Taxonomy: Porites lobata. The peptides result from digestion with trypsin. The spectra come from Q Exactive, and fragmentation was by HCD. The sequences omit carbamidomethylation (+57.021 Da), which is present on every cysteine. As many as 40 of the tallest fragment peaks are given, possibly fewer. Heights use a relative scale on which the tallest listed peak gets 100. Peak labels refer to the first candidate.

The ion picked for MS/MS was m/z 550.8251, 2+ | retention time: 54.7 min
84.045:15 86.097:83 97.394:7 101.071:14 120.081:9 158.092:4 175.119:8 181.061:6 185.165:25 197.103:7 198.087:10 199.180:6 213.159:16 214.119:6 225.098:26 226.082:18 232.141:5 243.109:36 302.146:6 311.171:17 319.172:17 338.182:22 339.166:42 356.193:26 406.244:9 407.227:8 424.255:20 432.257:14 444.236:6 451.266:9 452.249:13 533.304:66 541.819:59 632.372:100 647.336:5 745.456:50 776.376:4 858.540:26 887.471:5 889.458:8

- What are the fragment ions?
  84.045 [E-H2O immonium]; 86.097 [L/I immonium]; 101.071 [a1]; 158.092 [y1-NH3]; 175.119 [y1]; 225.098 [b2-H2O]; 226.082 [b2-NH3]; 243.109 [b2]; 338.182 [b3-H2O]; 339.166 [b3-NH3]; 356.193 [b3]; 432.257 [y3]; 451.266 [b4-H2O]; 452.249 [b4-NH3]; 541.819 [precursor-H2O 2+]; 632.372 [y5]; 745.456 [y6]; 858.540 [y7]

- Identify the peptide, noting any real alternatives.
  QNILSLKER
How sure: 99%

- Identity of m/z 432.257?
  At m/z 432.257: y3, corresponding to the last 3 residues (KER), charge 1+.

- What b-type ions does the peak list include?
  b2 and b3.

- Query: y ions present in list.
  y1, y3, y5, y6 and y7.

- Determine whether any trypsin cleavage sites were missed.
  Missed cleavage count: 1; located after K7.